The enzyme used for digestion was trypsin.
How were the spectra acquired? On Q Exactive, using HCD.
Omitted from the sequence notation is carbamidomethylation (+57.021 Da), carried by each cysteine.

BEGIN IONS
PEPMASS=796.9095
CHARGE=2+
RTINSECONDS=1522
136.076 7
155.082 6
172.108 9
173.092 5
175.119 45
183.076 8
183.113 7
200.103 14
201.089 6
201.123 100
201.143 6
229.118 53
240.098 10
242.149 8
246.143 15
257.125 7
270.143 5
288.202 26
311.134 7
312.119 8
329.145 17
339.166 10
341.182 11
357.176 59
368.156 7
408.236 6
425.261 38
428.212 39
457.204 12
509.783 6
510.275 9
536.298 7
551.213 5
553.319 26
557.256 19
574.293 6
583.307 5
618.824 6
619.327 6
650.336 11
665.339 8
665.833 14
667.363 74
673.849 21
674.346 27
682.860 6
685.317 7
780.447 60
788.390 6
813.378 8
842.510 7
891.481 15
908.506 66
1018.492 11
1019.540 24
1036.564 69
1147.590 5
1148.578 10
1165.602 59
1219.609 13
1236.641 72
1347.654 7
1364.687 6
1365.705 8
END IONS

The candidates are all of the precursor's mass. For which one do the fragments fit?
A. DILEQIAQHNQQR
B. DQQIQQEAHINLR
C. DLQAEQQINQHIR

Candidate C.

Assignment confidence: 99%
Fragment assignments: 175.119: y1 | 288.202: y2 | 425.261: y3 | 553.319: y4 | 667.363: y5 | 780.447: y6 | 908.506: y7 | 1036.564: y8 | 1165.602: y9 | 583.307: y9(2+) | 1236.641: y10 | 618.824: y10(2+) | 682.860: y11(2+) | 229.118: b2 | 357.176: b3 | 428.212: b4 | 557.256: b5 | 685.317: b6 | 813.378: b7 | 408.236: y3-NH3 | 536.298: y4-NH3 | 650.336: y5-NH3 | 891.481: y7-NH3 | 1019.540: y8-NH3 | 510.275: y8-NH3(2+) | 1147.590: y9-H2O | 1148.578: y9-NH3 | 1219.609: y10-NH3 | 673.849: y11-H2O(2+) | 674.346: y11-NH3(2+) | 339.166: b3-H2O | 201.123: a2 | 788.390: parent-NH3(2+) | 172.108: int. QA-CO | 200.103: int. QA | 242.149: int. LQ | 257.125: int. QQ | 311.134: int. QAE-H2O | 329.145: int. QAE | 457.204: int. QAEQ | 619.327: y10(2+) isotope